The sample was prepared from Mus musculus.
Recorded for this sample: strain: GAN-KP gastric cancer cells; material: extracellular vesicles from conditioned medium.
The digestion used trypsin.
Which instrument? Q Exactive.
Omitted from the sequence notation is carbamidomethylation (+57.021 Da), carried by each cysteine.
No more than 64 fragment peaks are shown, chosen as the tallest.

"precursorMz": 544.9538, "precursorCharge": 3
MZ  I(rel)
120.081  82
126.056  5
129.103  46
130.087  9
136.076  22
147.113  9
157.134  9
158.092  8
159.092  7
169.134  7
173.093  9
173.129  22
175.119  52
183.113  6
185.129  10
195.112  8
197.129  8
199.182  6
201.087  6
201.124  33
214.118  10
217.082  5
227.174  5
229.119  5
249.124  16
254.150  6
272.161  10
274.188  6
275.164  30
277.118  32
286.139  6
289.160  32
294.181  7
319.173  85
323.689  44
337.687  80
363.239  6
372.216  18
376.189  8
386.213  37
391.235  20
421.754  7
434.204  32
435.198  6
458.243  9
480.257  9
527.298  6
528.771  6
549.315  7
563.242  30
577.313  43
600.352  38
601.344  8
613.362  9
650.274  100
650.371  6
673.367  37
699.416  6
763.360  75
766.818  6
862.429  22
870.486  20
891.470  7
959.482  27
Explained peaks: 120.081 imm. F, 158.092 y1-17, 169.134 int PV-28, 173.129 int LS-28, 175.119 y1, 183.113 int LS-18, 195.112 int PP, 197.129 int PV, 201.124 int LS, 217.082 int SE, 289.160 b5^2, 294.181 int PPV, 319.173 y3, 337.687 b6^2, 386.213 b7^2, 391.235 int PPPV, 434.204 y4, 480.257 b4, 527.298 b10-17^2, 528.771 y10^2, 549.315 a5, 563.242 y5, 577.313 b5, 650.274 y6, 763.360 y7, 862.429 y8, 870.486 b8, 959.482 y9
Assignment: FKGFPPPVLSEDGSR
Match confidence: very high
Alternatives: none in contention
Mods: none | Chemical formula: C75H113N19O22 | Calculated mass: 1631.8308 Da | Error: +5.4 ppm | Intensity explained: 65% | Precursor neutral mass: 1631.840 Da